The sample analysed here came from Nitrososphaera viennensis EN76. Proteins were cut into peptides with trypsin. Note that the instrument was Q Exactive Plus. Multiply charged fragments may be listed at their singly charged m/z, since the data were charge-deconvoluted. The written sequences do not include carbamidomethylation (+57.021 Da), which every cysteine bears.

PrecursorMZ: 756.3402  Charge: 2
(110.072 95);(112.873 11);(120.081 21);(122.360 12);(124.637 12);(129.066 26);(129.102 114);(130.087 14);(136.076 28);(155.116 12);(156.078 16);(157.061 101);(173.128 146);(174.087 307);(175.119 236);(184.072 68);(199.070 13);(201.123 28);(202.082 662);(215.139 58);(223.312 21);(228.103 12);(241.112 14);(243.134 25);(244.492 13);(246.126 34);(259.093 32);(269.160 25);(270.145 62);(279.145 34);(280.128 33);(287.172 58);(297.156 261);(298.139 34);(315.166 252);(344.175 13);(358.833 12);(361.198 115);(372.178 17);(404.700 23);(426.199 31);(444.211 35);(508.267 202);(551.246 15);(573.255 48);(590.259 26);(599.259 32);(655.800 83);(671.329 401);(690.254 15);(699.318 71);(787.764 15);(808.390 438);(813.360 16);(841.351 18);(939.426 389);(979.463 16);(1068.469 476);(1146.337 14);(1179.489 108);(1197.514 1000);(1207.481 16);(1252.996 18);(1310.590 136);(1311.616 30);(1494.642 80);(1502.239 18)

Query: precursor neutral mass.
Neutral mass = 2 × (m/z − 1.00728) = 1510.666 Da.

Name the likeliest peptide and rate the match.
NSIEEMHYFWR
How sure: near certain, 99%

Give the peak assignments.
H immonium (110.072), F immonium (120.081), Y immonium (136.076), internal SI-28 (173.128), a(2) (174.087), y(1) (175.119), b(2)-18 (184.072), internal SI (201.123), b(2) (202.082), internal IE-28 (215.139), internal IE (243.134), internal EE (259.093), a(3) (287.172), b(3)-18 (297.156), b(3)-17 (298.139), b(3) (315.166), y(2)-17 (344.175), y(2) (361.198), internal IEE (372.178), y(5)(2+) (404.700), b(4)-18 (426.199), b(4) (444.211), y(3) (508.267), b(5) (573.255), y(8)-18(2+) (590.259), y(8)(2+) (599.259), y(9)(2+) (655.800), y(4) (671.329), y(10)(2+) (699.318), y(5) (808.390), a(7) (813.360), b(7) (841.351), y(6) (939.426), y(7) (1068.469), y(8) (1197.514), y(9) (1310.590)